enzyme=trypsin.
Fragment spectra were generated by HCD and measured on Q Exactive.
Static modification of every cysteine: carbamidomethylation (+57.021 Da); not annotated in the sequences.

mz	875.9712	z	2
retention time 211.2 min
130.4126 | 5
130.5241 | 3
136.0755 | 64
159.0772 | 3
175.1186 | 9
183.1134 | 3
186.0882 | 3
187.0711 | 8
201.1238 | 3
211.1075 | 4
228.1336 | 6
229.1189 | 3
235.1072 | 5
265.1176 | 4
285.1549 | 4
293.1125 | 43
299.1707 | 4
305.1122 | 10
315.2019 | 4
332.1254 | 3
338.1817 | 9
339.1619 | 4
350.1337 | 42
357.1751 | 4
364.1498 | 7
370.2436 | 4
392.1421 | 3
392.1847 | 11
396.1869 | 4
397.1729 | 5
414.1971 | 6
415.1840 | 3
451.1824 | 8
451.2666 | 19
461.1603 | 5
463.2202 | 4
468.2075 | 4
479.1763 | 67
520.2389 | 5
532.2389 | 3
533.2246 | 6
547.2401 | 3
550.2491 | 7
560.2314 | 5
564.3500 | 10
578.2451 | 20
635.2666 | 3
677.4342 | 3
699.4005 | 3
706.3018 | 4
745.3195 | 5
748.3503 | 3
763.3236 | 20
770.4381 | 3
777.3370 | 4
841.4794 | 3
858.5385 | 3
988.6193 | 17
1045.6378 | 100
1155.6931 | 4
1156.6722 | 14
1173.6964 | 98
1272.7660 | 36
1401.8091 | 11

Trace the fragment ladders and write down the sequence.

From precursor m/z 875.9712 and charge 2+, the neutral mass comes to 1749.928 Da.

From a start of water plus a proton (19.018), the y ions read from the C-terminal end:
y1 175.1186: +156.1008 = R
y2 338.1817: +163.0631 = Y
y3 451.2666: +113.0849 = L/I
y4 564.3500: +113.0834 = L/I
y5 677.4342: +113.0842 = L/I
y ion 988.6193: +311.1851 = a gap (residues unknown)
y ion 1045.6378: +57.0185 = G
y ion 1173.6964: +128.0586 = Q
y ion 1272.7660: +99.0696 = V
y ion 1401.8091: +129.0431 = E
From the end of the y ladder to the whole peptide (MH+): 349.13 = maybe W + Y; order not shown

b ladder, read from the N-terminal end, beginning with a proton (1.007):
b ion 187.0711: +186.0638 = maybe W, or A + D, or E + G; order not shown
b ion 350.1337: +163.0626 = Y
b ion 479.1763: +129.0426 = E
b ion 578.2451: +99.0688 = V
b ion 706.3018: +128.0567 = Q
b ion 763.3236: +57.0218 = G

Reading, N- to C-terminus: [gap 186.0638]YEVQG[gap 311.1851]LLLYR (unresolved stretches are given as masses). Leu and Ile weigh the same, so both are written L.

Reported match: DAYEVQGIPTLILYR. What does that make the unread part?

186.0638 Da is DA, whose residues add up to 186.064.
311.1851 Da is IPT, whose residues add up to 311.185.
Calculated mass 1749.930 Da; observed 1749.928 Da.

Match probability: 0.99
Ions assigned:
Imm-Y: 136.0755
a(2): 159.0772
y(1): 175.1186
internal QG: 186.0882
b(2): 187.0711
internal EV-CO: 201.1238
internal EV-H2O: 211.1075
internal VQ: 228.1336
internal EV: 229.1189
internal AY: 235.1072
internal YE-CO: 265.1176
internal VQG: 285.1549
internal YE: 293.1125
internal QGI: 299.1707
b(3)-H2O: 332.1254
y(2): 338.1817
b(3): 350.1337
internal EVQ: 357.1751
internal AYE: 364.1498
internal EVQG: 414.1971
a(4): 451.1824
y(3): 451.2666
internal AYEV: 463.2202
b(4): 479.1763
internal YEVQ: 520.2389
a(5): 550.2491
b(5)-H2O: 560.2314
y(4): 564.3500
b(5): 578.2451
y(5): 677.4342
b(6): 706.3018
b(7)-H2O: 745.3195
b(7): 763.3236
y(8): 988.6193
y(9): 1045.6378
y(10)-H2O: 1155.6931
y(10)-NH3: 1156.6722
y(10): 1173.6964
y(11): 1272.7660
y(12): 1401.8091
Probable co-eluting peptide: AISEGYNAATGDYVDM[Oxidation]LAAGIVDPAK/3 at m/z 876.75, with y(3) 315.2019, y(7) 699.4005, y(8) 770.4381, y(9) 841.4794